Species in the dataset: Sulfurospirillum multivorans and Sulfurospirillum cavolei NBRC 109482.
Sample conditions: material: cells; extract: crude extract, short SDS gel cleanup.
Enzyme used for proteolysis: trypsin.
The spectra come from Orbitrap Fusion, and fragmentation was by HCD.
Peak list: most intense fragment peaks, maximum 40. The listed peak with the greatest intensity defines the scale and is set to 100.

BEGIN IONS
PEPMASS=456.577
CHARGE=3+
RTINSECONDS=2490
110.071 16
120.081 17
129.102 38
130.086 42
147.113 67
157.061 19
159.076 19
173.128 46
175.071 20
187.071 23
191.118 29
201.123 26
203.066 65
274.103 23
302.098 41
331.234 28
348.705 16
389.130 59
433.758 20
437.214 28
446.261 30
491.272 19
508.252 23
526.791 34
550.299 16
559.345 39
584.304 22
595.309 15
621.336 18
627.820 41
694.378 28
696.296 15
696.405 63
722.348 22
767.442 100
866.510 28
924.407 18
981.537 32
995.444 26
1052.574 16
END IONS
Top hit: ISDADVAHIDALK (prob. 0.99)
Mods: none
Molecular formula: C59H98N16O21
Theoretical neutral mass: 1366.7092 Da
Matched intensity: 80%
Precursor neutral mass: 1366.709 Da
Annotated peaks:
  147.113 y1
  331.234 y3
  446.261 y4
  559.345 y5
  696.405 y6
  348.705 y6^2+
  767.442 y7
  866.510 y8
  433.758 y8^2+
  981.537 y9
  491.272 y9^2+
  1052.574 y10
  526.791 y10^2+
  584.304 y11^2+
  627.820 y12^2+
  201.123 b2
  129.102 y1-H2O
  130.086 y1-NH3
  173.128 a2
  159.076 DA-CO internal
  175.071 SD-CO internal
  187.071 DA internal
  203.066 SD internal
  274.103 SDA internal
  302.098 DAD internal
  389.130 SDAD internal
  437.214 AHID internal
  110.071 H immonium